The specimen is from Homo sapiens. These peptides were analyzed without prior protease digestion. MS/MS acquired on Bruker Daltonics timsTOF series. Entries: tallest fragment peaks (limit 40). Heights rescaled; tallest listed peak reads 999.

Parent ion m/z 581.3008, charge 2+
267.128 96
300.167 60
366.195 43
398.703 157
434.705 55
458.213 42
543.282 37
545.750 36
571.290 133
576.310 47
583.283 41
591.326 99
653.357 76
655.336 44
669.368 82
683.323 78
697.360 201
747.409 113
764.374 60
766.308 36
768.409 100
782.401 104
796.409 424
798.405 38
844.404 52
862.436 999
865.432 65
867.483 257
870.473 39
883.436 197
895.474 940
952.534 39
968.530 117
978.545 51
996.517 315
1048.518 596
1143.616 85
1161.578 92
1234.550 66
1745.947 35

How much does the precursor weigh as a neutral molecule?
1160.587 Da; that is (m/z − 1.00728) times 2.

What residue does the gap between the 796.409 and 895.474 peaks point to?
A residue mass of 99.068, that of valine (V), matches the observed gap of 99.065.

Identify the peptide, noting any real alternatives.
1. IWDRPQVTF (very high, 99%)

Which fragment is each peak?
267.128 -> y2; 300.167 -> b2; 366.195 -> y3; 398.703 -> b6++; 458.213 -> internal WDR; 571.290 -> b4; 591.326 -> y5; 747.409 -> y6; 768.409 -> a6; 796.409 -> b6; 844.404 -> y7-H2O; 862.436 -> y7; 867.483 -> a7; 895.474 -> b7; 968.530 -> a8; 996.517 -> b8; 1048.518 -> y8

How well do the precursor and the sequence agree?
Against the calculated m/z of 581.3062, the error is -9.3 ppm.

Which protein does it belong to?
Integrin alpha-M (ITGAM, P11215), residues 982 to 990.

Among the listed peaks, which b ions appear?
b2, b4, b6, b7 and b8.

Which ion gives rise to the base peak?
The ion at m/z 862.436 is y7, corresponding to the last 7 residues (DRPQVTF), charge 1+.